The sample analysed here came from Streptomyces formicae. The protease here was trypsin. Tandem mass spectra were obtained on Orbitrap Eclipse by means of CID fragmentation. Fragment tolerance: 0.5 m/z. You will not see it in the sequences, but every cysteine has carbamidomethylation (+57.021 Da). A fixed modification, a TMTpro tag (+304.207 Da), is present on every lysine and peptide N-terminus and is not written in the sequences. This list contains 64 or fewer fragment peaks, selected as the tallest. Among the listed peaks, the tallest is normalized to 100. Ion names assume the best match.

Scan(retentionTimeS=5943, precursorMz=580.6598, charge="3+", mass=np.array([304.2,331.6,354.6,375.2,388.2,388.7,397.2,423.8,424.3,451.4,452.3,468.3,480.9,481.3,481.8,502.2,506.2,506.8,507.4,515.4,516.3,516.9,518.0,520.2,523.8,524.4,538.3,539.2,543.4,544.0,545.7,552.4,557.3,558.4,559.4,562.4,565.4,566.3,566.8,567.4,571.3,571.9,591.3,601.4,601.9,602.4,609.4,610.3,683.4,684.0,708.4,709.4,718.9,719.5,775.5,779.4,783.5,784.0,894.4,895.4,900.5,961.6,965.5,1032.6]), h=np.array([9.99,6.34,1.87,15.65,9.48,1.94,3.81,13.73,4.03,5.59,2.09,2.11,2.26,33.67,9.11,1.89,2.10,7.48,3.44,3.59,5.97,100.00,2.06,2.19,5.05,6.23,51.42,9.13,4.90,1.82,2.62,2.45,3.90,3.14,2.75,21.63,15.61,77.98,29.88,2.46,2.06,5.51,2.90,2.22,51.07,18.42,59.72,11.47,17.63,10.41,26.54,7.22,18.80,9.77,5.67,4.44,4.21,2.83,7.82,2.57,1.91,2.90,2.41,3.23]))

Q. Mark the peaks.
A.
304.2	y(2)
375.2	y(3)
423.8	b(5)²⁺
481.3	b(6)²⁺
516.9	b(7)²⁺
520.2	y(4)-H2O
538.3	y(4)
539.2	y(4)+i
565.4	b(2)
566.3	b(8)²⁺
591.3	y(5)-H2O
601.9	b(9)²⁺
609.4	y(5)
610.3	y(5)+i
683.4	b(10)²⁺
708.4	y(6)
709.4	y(6)+i
718.9	b(11)²⁺
775.5	b(4)
779.4	y(7)
783.5	b(12)²⁺
894.4	y(8)
895.4	y(8)+i
961.6	b(6)
965.5	y(9)
1032.6	b(7)

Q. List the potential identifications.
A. LFPLADAVAYAER, probability 99%

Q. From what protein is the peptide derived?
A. Putative aminoglycoside acetyltransferase (KY5_1848, A0A291Q5T8), residues 245 to 257.